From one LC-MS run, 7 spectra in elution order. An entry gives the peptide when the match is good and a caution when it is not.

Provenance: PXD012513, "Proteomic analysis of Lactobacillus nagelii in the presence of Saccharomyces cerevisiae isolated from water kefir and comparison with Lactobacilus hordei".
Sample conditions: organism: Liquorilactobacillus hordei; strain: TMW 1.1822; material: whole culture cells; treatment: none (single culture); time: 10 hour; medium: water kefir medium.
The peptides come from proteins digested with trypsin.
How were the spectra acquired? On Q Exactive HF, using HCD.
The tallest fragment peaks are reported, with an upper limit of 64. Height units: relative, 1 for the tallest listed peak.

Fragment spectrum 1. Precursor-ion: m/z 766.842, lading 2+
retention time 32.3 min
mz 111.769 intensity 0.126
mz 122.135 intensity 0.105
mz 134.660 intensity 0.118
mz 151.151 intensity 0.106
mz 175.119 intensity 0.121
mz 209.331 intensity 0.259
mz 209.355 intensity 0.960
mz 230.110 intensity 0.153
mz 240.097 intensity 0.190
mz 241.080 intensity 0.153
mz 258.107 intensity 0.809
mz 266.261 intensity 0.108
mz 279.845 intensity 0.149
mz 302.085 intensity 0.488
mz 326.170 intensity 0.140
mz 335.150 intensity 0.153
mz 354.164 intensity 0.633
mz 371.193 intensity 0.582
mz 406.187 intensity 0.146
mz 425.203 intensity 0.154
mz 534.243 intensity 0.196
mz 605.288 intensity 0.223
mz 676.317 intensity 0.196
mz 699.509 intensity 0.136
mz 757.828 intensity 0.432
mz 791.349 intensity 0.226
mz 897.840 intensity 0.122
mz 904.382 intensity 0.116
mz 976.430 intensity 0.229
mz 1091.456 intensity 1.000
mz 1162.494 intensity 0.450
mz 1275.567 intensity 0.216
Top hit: QELAN[Deamidated]GQDAAQAC[Carbamidomethyl]R
Probability correct: 0.99
Chemical formula: C59H97N21O25S | Calculated monoisotopic mass: 1531.6685 Da | Protein's organism: Liquorilactobacillus hordei
Labelled peaks:
mz 111.769 intensity 0.126 ?
mz 122.135 intensity 0.105 ?
mz 134.660 intensity 0.118 ?
mz 151.151 intensity 0.106 ?
mz 175.119 intensity 0.121 y1+
mz 209.331 intensity 0.259 ?
mz 209.355 intensity 0.960 ?
mz 230.110 intensity 0.153 a2+
mz 240.097 intensity 0.190 b2-H2O+
mz 241.080 intensity 0.153 b2-NH3+
mz 258.107 intensity 0.809 b2+
mz 266.261 intensity 0.108 ?
mz 279.845 intensity 0.149 ?
mz 302.085 intensity 0.488 ?
mz 326.170 intensity 0.140 ?
mz 335.150 intensity 0.153 y2+
mz 354.164 intensity 0.633 b3-NH3+
mz 371.193 intensity 0.582 b3+
mz 406.187 intensity 0.146 y3+
mz 425.203 intensity 0.154 b4-NH3+
mz 534.243 intensity 0.196 y4+
mz 605.288 intensity 0.223 y5+
mz 676.317 intensity 0.196 y6+
mz 699.509 intensity 0.136 ?
mz 757.828 intensity 0.432 precursor-H2O++
mz 791.349 intensity 0.226 y7+
mz 897.840 intensity 0.122 ?
mz 904.382 intensity 0.116 ?
mz 976.430 intensity 0.229 y9+
mz 1091.456 intensity 1.000 y10+
mz 1162.494 intensity 0.450 y11+
mz 1275.567 intensity 0.216 y12+

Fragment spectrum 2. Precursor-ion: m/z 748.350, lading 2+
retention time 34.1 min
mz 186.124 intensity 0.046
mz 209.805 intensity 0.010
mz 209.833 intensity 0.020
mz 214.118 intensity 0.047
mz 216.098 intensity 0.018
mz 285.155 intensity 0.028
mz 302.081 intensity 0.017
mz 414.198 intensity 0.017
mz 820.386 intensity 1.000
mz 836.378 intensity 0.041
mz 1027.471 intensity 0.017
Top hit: no confident match

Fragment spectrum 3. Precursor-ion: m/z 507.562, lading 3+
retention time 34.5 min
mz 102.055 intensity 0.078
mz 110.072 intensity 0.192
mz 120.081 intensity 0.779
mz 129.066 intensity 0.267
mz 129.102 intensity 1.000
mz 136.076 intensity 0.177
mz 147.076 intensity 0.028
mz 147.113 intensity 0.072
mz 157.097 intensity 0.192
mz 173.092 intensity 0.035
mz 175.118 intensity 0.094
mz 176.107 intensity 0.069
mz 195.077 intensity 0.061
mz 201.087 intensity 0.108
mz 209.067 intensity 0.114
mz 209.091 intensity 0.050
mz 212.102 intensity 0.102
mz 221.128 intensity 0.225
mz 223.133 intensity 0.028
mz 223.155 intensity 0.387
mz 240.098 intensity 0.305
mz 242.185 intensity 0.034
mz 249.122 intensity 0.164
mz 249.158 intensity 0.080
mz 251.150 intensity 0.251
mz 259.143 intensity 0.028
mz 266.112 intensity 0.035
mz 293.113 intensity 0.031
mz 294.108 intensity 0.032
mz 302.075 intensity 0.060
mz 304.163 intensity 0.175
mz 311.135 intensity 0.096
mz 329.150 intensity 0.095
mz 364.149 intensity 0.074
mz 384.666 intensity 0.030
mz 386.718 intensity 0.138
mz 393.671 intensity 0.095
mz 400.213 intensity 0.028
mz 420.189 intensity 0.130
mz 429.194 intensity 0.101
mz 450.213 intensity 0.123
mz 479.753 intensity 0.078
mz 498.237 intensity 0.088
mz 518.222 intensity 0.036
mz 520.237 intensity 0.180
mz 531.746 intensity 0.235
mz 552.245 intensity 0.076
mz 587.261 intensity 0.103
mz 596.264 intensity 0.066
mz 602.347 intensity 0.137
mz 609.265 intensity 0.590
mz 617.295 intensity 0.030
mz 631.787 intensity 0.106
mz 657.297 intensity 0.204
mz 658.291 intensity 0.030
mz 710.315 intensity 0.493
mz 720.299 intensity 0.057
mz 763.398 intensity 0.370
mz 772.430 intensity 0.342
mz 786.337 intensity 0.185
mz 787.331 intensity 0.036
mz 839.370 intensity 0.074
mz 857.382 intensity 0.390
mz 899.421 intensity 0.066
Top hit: EQAEYLEHSEER as its M+1 isotope
Probability correct: 0.99
Chemical formula: C63H94N18O26 | Calculated monoisotopic mass: 1518.6587 Da | Protein's organism: Liquorilactobacillus hordei
Labelled peaks:
mz 102.055 intensity 0.078 a1+
mz 110.072 intensity 0.192 imm. H
mz 120.081 intensity 0.779 ?
mz 129.066 intensity 0.267 ?
mz 129.102 intensity 1.000 ?
mz 136.076 intensity 0.177 imm. Y
mz 147.076 intensity 0.028 ?
mz 147.113 intensity 0.072 ?
mz 157.097 intensity 0.192 ?
mz 173.092 intensity 0.035 ?
mz 175.118 intensity 0.094 y1+
mz 176.107 intensity 0.069 ?
mz 195.077 intensity 0.061 ?
mz 201.087 intensity 0.108 ?
mz 209.067 intensity 0.114 ?
mz 209.091 intensity 0.050 ?
mz 212.102 intensity 0.102 ?
mz 221.128 intensity 0.225 ?
mz 223.133 intensity 0.028 ?
mz 223.155 intensity 0.387 ?
mz 240.098 intensity 0.305 b2-H2O+
mz 242.185 intensity 0.034 ?
mz 249.122 intensity 0.164 ?
mz 249.158 intensity 0.080 ?
mz 251.150 intensity 0.251 ?
mz 259.143 intensity 0.028 ?
mz 266.112 intensity 0.035 ?
mz 293.113 intensity 0.031 ?
mz 294.108 intensity 0.032 ?
mz 302.075 intensity 0.060 ?
mz 304.163 intensity 0.175 y2+
mz 311.135 intensity 0.096 b3-H2O+
mz 329.150 intensity 0.095 b3+
mz 364.149 intensity 0.074 AEY internal
mz 384.666 intensity 0.030 y6-H2O++
mz 386.718 intensity 0.138 ?
mz 393.671 intensity 0.095 y6++
mz 400.213 intensity 0.028 ?
mz 420.189 intensity 0.130 ?
mz 429.194 intensity 0.101 ?
mz 450.213 intensity 0.123 y7++
mz 479.753 intensity 0.078 ?
mz 498.237 intensity 0.088 ?
mz 518.222 intensity 0.036 ?
mz 520.237 intensity 0.180 y4+
mz 531.746 intensity 0.235 y8++
mz 552.245 intensity 0.076 ?
mz 587.261 intensity 0.103 y9-H2O++
mz 596.264 intensity 0.066 y9++
mz 602.347 intensity 0.137 ?
mz 609.265 intensity 0.590 ?
mz 617.295 intensity 0.030 ?
mz 631.787 intensity 0.106 y10++
mz 657.297 intensity 0.204 y5+
mz 658.291 intensity 0.030 ?
mz 710.315 intensity 0.493 ?
mz 720.299 intensity 0.057 ?
mz 763.398 intensity 0.370 ?
mz 772.430 intensity 0.342 ?
mz 786.337 intensity 0.185 y6+
mz 787.331 intensity 0.036 ?
mz 839.370 intensity 0.074 ?
mz 857.382 intensity 0.390 ?
mz 899.421 intensity 0.066 y7+

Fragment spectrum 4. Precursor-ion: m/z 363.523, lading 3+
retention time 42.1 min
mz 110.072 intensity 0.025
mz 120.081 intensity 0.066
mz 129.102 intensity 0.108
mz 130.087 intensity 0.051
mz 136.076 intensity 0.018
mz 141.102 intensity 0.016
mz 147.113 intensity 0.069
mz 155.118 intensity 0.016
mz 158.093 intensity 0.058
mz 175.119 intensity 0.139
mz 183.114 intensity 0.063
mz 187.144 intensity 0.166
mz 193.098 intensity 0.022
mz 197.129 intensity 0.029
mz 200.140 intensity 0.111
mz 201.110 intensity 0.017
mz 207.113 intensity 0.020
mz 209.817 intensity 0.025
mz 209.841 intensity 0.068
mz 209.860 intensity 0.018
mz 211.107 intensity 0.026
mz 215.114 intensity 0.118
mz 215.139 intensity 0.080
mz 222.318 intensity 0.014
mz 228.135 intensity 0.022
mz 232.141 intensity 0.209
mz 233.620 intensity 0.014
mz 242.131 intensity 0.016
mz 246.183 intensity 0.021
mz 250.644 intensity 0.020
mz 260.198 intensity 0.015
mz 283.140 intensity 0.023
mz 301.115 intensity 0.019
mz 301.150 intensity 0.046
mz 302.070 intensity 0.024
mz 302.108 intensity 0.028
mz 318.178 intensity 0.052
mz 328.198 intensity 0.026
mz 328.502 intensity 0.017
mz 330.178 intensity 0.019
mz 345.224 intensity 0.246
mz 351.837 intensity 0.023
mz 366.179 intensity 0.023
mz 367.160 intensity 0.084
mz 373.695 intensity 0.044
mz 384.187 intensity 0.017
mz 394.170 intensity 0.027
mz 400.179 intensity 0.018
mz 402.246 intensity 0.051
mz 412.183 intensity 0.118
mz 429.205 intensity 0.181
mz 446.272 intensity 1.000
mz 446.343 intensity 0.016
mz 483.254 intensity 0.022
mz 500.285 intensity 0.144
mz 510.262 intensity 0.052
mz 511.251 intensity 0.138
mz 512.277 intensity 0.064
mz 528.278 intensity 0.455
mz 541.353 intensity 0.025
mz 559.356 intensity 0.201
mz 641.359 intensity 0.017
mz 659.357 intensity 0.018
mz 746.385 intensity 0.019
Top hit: NLNSFEHVK as its M+1 isotope
Probability correct: 0.99
Chemical formula: C48H74N14O15 | Calculated monoisotopic mass: 1086.5458 Da | Protein's organism: Liquorilactobacillus hordei
Labelled peaks:
mz 110.072 intensity 0.025 imm. H
mz 120.081 intensity 0.066 imm. F
mz 129.102 intensity 0.108 y1-H2O+
mz 130.087 intensity 0.051 y1-NH3+
mz 136.076 intensity 0.018 ?
mz 141.102 intensity 0.016 ?
mz 147.113 intensity 0.069 y1+
mz 155.118 intensity 0.016 ?
mz 158.093 intensity 0.058 ?
mz 175.119 intensity 0.139 ?
mz 183.114 intensity 0.063 ?
mz 187.144 intensity 0.166 ?
mz 193.098 intensity 0.022 ?
mz 197.129 intensity 0.029 ?
mz 200.140 intensity 0.111 a2+
mz 201.110 intensity 0.017 ?
mz 207.113 intensity 0.020 ?
mz 209.817 intensity 0.025 ?
mz 209.841 intensity 0.068 ?
mz 209.860 intensity 0.018 ?
mz 211.107 intensity 0.026 b2-NH3+
mz 215.114 intensity 0.118 ?
mz 215.139 intensity 0.080 ?
mz 222.318 intensity 0.014 ?
mz 228.135 intensity 0.022 b2+
mz 232.141 intensity 0.209 ?
mz 233.620 intensity 0.014 ?
mz 242.131 intensity 0.016 ?
mz 246.183 intensity 0.021 y2+
mz 250.644 intensity 0.020 ?
mz 260.198 intensity 0.015 ?
mz 283.140 intensity 0.023 ?
mz 301.115 intensity 0.019 ?
mz 301.150 intensity 0.046 ?
mz 302.070 intensity 0.024 ?
mz 302.108 intensity 0.028 ?
mz 318.178 intensity 0.052 ?
mz 328.198 intensity 0.026 ?
mz 328.502 intensity 0.017 ?
mz 330.178 intensity 0.019 y5++
mz 345.224 intensity 0.246 ?
mz 351.837 intensity 0.023 ?
mz 366.179 intensity 0.023 ?
mz 367.160 intensity 0.084 ?
mz 373.695 intensity 0.044 y6++
mz 384.187 intensity 0.017 ?
mz 394.170 intensity 0.027 ?
mz 400.179 intensity 0.018 ?
mz 402.246 intensity 0.051 ?
mz 412.183 intensity 0.118 b4-NH3+
mz 429.205 intensity 0.181 b4+
mz 446.272 intensity 1.000 ?
mz 446.343 intensity 0.016 ?
mz 483.254 intensity 0.022 ?
mz 500.285 intensity 0.144 ?
mz 510.262 intensity 0.052 ?
mz 511.251 intensity 0.138 ?
mz 512.277 intensity 0.064 y4+
mz 528.278 intensity 0.455 ?
mz 541.353 intensity 0.025 ?
mz 559.356 intensity 0.201 ?
mz 641.359 intensity 0.017 ?
mz 659.357 intensity 0.018 y5+
mz 746.385 intensity 0.019 y6+

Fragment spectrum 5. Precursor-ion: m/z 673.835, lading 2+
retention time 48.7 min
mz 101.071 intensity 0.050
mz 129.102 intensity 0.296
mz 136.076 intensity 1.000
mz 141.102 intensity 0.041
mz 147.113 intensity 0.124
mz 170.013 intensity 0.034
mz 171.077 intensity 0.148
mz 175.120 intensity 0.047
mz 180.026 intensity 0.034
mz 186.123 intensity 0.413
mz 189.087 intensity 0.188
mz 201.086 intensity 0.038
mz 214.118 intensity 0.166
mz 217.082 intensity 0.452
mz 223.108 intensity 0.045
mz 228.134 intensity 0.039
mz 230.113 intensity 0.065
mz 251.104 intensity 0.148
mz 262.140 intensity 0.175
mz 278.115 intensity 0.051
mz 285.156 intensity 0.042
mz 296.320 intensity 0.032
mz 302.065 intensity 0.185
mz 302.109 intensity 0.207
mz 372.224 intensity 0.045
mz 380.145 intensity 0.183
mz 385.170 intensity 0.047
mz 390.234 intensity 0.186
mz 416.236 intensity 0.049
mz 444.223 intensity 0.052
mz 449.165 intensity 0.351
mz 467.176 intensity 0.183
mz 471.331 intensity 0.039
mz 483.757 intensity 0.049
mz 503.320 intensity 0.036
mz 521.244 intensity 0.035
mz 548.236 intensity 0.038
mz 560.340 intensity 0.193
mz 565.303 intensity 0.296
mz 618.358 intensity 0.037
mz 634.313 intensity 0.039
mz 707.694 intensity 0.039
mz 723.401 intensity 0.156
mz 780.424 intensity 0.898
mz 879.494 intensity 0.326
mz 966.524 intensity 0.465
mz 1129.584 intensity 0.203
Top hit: TDYSVGYGLKDK as its M+1 isotope
Probability correct: 0.99
Chemical formula: C60H92N14O21 | Calculated monoisotopic mass: 1344.6561 Da | Protein's organism: Liquorilactobacillus hordei
Labelled peaks:
mz 101.071 intensity 0.050 ?
mz 129.102 intensity 0.296 y1-H2O+
mz 136.076 intensity 1.000 imm. Y
mz 141.102 intensity 0.041 ?
mz 147.113 intensity 0.124 y1+
mz 170.013 intensity 0.034 ?
mz 171.077 intensity 0.148 ?
mz 175.120 intensity 0.047 ?
mz 180.026 intensity 0.034 ?
mz 186.123 intensity 0.413 ?
mz 189.087 intensity 0.188 a2+
mz 201.086 intensity 0.038 ?
mz 214.118 intensity 0.166 ?
mz 217.082 intensity 0.452 b2+
mz 223.108 intensity 0.045 YS-CO internal
mz 228.134 intensity 0.039 ?
mz 230.113 intensity 0.065 ?
mz 251.104 intensity 0.148 YS internal
mz 262.140 intensity 0.175 y2+
mz 278.115 intensity 0.051 GYG internal
mz 285.156 intensity 0.042 ?
mz 296.320 intensity 0.032 ?
mz 302.065 intensity 0.185 ?
mz 302.109 intensity 0.207 ?
mz 372.224 intensity 0.045 y3-H2O+
mz 380.145 intensity 0.183 b3+
mz 385.170 intensity 0.047 ?
mz 390.234 intensity 0.186 y3+
mz 416.236 intensity 0.049 ?
mz 444.223 intensity 0.052 ?
mz 449.165 intensity 0.351 b4-H2O+
mz 467.176 intensity 0.183 b4+
mz 471.331 intensity 0.039 ?
mz 483.757 intensity 0.049 ?
mz 503.320 intensity 0.036 y4+
mz 521.244 intensity 0.035 ?
mz 548.236 intensity 0.038 b5-H2O+
mz 560.340 intensity 0.193 y5+
mz 565.303 intensity 0.296 y10++
mz 618.358 intensity 0.037 ?
mz 634.313 intensity 0.039 ?
mz 707.694 intensity 0.039 ?
mz 723.401 intensity 0.156 y6+
mz 780.424 intensity 0.898 y7+
mz 879.494 intensity 0.326 y8+
mz 966.524 intensity 0.465 y9+
mz 1129.584 intensity 0.203 y10+

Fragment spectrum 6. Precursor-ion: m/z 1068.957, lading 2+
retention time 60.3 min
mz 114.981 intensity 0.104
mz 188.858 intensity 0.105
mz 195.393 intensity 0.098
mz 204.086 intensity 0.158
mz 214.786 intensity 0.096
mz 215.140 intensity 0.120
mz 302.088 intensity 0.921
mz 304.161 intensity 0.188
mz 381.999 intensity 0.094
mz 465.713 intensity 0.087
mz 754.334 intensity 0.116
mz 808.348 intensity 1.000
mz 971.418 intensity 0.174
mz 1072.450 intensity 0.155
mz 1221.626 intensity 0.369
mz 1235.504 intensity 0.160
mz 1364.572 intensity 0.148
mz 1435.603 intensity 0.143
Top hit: EIESNQAEYTYPEYDER as its M+1 isotope
Probability correct: 0.90
Chemical formula: C92H130N22O37 | Calculated monoisotopic mass: 2134.8967 Da | Protein's organism: Liquorilactobacillus hordei
Labelled peaks:
mz 114.981 intensity 0.104 ?
mz 188.858 intensity 0.105 ?
mz 195.393 intensity 0.098 ?
mz 204.086 intensity 0.158 ?
mz 214.786 intensity 0.096 ?
mz 215.140 intensity 0.120 a2+
mz 302.088 intensity 0.921 ?
mz 304.161 intensity 0.188 y2+
mz 381.999 intensity 0.094 ?
mz 465.713 intensity 0.087 ?
mz 754.334 intensity 0.116 b7-H2O+
mz 808.348 intensity 1.000 y6+
mz 971.418 intensity 0.174 y7+
mz 1072.450 intensity 0.155 y8+
mz 1221.626 intensity 0.369 ?
mz 1235.504 intensity 0.160 y9+
mz 1364.572 intensity 0.148 y10+
mz 1435.603 intensity 0.143 y11+

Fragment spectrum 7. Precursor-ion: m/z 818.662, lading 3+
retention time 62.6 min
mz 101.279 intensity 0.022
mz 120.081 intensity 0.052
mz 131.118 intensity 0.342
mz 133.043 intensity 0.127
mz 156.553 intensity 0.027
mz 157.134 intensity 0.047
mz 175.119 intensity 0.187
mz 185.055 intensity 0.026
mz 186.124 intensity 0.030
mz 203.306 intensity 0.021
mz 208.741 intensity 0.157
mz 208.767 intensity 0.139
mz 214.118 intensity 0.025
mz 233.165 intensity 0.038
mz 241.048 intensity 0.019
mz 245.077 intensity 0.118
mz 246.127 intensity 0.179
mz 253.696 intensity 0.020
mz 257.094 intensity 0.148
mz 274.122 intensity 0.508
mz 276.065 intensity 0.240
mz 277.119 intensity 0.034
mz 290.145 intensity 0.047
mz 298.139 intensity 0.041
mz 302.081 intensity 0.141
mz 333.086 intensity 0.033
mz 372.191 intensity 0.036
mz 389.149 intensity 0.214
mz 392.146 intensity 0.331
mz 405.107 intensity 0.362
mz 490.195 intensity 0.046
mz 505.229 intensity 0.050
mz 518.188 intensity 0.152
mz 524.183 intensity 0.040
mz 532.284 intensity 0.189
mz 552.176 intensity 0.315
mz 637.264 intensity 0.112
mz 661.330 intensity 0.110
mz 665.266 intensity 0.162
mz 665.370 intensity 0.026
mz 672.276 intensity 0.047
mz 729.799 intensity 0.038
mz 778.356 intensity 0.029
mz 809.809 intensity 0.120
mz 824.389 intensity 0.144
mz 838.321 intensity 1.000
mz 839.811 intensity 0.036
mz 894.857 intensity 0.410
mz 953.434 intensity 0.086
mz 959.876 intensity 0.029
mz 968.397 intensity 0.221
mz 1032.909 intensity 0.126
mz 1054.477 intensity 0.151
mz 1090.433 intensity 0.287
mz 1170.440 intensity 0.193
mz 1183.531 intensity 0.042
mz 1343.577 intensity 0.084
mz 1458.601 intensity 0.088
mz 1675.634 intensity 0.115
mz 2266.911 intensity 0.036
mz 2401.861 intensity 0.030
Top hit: IC[Carbamidomethyl]DEFIGC[Carbamidomethyl]DC[Carbamidomethyl]ETEYENKDR as its M+1 isotope
Probability correct: 0.99
Chemical formula: C99H149N27O40S3 | Calculated monoisotopic mass: 2451.9617 Da | Protein's organism: Liquorilactobacillus hordei
Labelled peaks:
mz 101.279 intensity 0.022 ?
mz 120.081 intensity 0.052 imm. F
mz 131.118 intensity 0.342 ?
mz 133.043 intensity 0.127 imm. C(cam)
mz 156.553 intensity 0.027 ?
mz 157.134 intensity 0.047 ?
mz 175.119 intensity 0.187 y1+
mz 185.055 intensity 0.026 ?
mz 186.124 intensity 0.030 ?
mz 203.306 intensity 0.021 ?
mz 208.741 intensity 0.157 ?
mz 208.767 intensity 0.139 ?
mz 214.118 intensity 0.025 ?
mz 233.165 intensity 0.038 ?
mz 241.048 intensity 0.019 ?
mz 245.077 intensity 0.118 DE internal
mz 246.127 intensity 0.179 a2+
mz 253.696 intensity 0.020 ?
mz 257.094 intensity 0.148 ?
mz 274.122 intensity 0.508 b2+
mz 276.065 intensity 0.240 C[Carbamidomethyl]D internal
mz 277.119 intensity 0.034 EF internal
mz 290.145 intensity 0.047 y2+
mz 298.139 intensity 0.041 ?
mz 302.081 intensity 0.141 ?
mz 333.086 intensity 0.033 GC[Carbamidomethyl]D internal
mz 372.191 intensity 0.036 ?
mz 389.149 intensity 0.214 b3+
mz 392.146 intensity 0.331 DEF internal
mz 405.107 intensity 0.362 C[Carbamidomethyl]DE internal
mz 490.195 intensity 0.046 a4+
mz 505.229 intensity 0.050 DEFI internal
mz 518.188 intensity 0.152 b4+
mz 524.183 intensity 0.040 ?
mz 532.284 intensity 0.189 y4+
mz 552.176 intensity 0.315 C[Carbamidomethyl]DEF internal
mz 637.264 intensity 0.112 a5+
mz 661.330 intensity 0.110 y5+
mz 665.266 intensity 0.162 b5+
mz 665.370 intensity 0.026 ?
mz 672.276 intensity 0.047 y10++
mz 729.799 intensity 0.038 y11++
mz 778.356 intensity 0.029 b6+
mz 809.809 intensity 0.120 y12++
mz 824.389 intensity 0.144 y6+
mz 838.321 intensity 1.000 y13++
mz 839.811 intensity 0.036 ?
mz 894.857 intensity 0.410 y14++
mz 953.434 intensity 0.086 y7+
mz 959.876 intensity 0.029 y15-NH3++
mz 968.397 intensity 0.221 y15++
mz 1032.909 intensity 0.126 y16++
mz 1054.477 intensity 0.151 y8+
mz 1090.433 intensity 0.287 y17++
mz 1170.440 intensity 0.193 y18++
mz 1183.531 intensity 0.042 y9+
mz 1343.577 intensity 0.084 y10+
mz 1458.601 intensity 0.088 y11+
mz 1675.634 intensity 0.115 y13+
mz 2266.911 intensity 0.036 ?
mz 2401.861 intensity 0.030 ?